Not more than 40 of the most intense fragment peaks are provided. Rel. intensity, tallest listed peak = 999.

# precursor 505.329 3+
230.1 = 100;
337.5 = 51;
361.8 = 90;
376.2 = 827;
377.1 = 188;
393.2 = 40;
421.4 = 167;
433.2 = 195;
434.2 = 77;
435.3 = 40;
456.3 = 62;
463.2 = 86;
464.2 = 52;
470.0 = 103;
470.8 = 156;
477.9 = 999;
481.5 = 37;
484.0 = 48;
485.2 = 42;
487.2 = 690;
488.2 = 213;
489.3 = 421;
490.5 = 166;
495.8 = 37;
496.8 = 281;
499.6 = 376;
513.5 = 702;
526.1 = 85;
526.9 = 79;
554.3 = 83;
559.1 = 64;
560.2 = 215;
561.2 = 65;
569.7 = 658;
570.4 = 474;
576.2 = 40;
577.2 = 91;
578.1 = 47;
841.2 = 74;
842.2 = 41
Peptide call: [TMT6plex]-LQQELLAIK[TMT6plex]
Confidence: 0.50
Competing matches: [TMT6plex]-LQQELLALK[TMT6plex] (0.50)
Mass alone cannot separate the I and L versions.
Measured neutral mass: 1512.965 Da
Ions assigned under the best match:
230.1 = 100 = unassigned;
337.5 = 51 = unassigned;
361.8 = 90 = unassigned;
376.2 = 827 = y1+;
377.1 = 188 = y1+ isotope;
393.2 = 40 = unassigned;
421.4 = 167 = b5++;
433.2 = 195 = unassigned;
434.2 = 77 = unassigned;
435.3 = 40 = unassigned;
456.3 = 62 = unassigned;
463.2 = 86 = unassigned;
464.2 = 52 = unassigned;
470.0 = 103 = unassigned;
470.8 = 156 = unassigned;
477.9 = 999 = b6++;
481.5 = 37 = unassigned;
484.0 = 48 = unassigned;
485.2 = 42 = unassigned;
487.2 = 690 = unassigned;
488.2 = 213 = unassigned;
489.3 = 421 = y2+;
490.5 = 166 = y2+ isotope;
495.8 = 37 = unassigned;
496.8 = 281 = unassigned;
499.6 = 376 = p-H2O+++;
513.5 = 702 = b7++;
526.1 = 85 = unassigned;
526.9 = 79 = unassigned;
554.3 = 83 = unassigned;
559.1 = 64 = unassigned;
560.2 = 215 = y3+;
561.2 = 65 = y3+ isotope;
569.7 = 658 = b8++;
570.4 = 474 = unassigned;
576.2 = 40 = unassigned;
577.2 = 91 = unassigned;
578.1 = 47 = unassigned;
841.2 = 74 = b5+;
842.2 = 41 = b5+ isotope

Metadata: The sample material stems from Mus musculus. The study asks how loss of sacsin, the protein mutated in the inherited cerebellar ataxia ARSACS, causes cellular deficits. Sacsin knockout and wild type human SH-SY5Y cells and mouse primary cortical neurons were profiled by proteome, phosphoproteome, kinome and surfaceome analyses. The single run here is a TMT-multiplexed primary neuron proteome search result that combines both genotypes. Peptides were generated by digestion with trypsin. The technique used to fragment the peptides was CID. Expect fragment mass errors of up to 0.5 m/z.